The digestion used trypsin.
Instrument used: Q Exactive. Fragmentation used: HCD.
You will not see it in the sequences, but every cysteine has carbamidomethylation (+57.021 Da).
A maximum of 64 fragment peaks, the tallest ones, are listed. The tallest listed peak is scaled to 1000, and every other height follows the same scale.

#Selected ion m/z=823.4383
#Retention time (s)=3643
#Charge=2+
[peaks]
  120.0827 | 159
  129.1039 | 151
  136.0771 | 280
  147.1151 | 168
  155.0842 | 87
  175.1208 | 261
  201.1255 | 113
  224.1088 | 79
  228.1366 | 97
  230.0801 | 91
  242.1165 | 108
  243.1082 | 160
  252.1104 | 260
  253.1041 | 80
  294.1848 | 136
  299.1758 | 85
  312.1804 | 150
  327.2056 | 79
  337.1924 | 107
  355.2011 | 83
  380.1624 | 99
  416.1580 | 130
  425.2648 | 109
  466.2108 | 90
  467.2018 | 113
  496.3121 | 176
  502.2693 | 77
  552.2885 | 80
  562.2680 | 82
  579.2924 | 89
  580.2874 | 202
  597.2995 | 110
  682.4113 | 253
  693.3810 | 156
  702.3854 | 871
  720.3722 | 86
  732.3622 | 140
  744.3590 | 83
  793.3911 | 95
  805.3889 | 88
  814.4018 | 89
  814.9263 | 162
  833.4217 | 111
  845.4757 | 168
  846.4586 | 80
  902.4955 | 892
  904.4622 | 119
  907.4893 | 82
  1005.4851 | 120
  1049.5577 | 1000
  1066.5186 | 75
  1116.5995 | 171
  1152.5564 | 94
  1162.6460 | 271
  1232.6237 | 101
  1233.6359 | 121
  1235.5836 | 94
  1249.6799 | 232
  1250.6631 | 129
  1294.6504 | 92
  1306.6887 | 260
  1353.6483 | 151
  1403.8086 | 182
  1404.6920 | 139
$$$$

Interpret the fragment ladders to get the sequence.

The precursor at m/z 823.4383 with charge 2+ has a neutral mass of 1644.862 Da.

y ions read from the C-terminal end; the starting point is water plus a proton (19.018):
y1 175.1208: +156.1030 = R
y2 312.1804: +137.0596 = H
y3 425.2648: +113.0844 = L/I
y4 496.3121: +71.0473 = A
y? 682.4113: +186.0992 = perhaps W, or S + V (order unknown)
y? 845.4757: +163.0644 = Y
y? 902.4955: +57.0198 = G
y? 1049.5577: +147.0622 = F
y? 1162.6460: +113.0883 = L/I
y? 1249.6799: +87.0339 = S
y? 1306.6887: +57.0088 = G
Remaining mass between the last y ion and MH+: 339.18 = an unread stretch

b series | from N-terminus | start H+ (1.007):
b? 243.1082: +242.1009 = perhaps N + Q (order unknown)
b? 597.2995: +354.1913 = an unread stretch
b? 744.3590: +147.0595 = F

From b 243.1082, y 1306.6887 and the neutral mass: 97.08 = P

Sequence with mass gaps: {242.1009}PGSLFGY{186.0992}ALHR. L = Leu or Ile.

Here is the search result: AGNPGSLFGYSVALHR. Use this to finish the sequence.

Gap 242.1009 -> AGN (242.102)
Gap 186.0992 -> SV (186.100)
Calculated mass 1644.837 Da; observed 1644.862 Da.

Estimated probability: 99%
Peak labels: 120.0827: F immonium, 136.0771: Y immonium, 155.0842: internal-PG, 175.1208: y1, 201.1255: internal-SL, 242.1165: internal-PGS, 243.1082: b3, 312.1804: y2, 355.2011: internal-PGSL, 380.1624: b5-NH3, 425.2648: y3, 466.2108: b6-H2O, 496.3121: y4, 502.2693: internal-PGSLF, 579.2924: b7-H2O, 580.2874: b7-NH3, 597.2995: b7, 682.4113: y6, 693.3810: y13-H2O 2+, 702.3854: y13 2+, 744.3590: b8, 814.9263: precursor-NH3 2+, 845.4757: y7, 902.4955: y8, 1049.5577: y9, 1162.6460: y10, 1232.6237: y11-NH3, 1233.6359: y11-NH3 isotope, 1249.6799: y11, 1306.6887: y12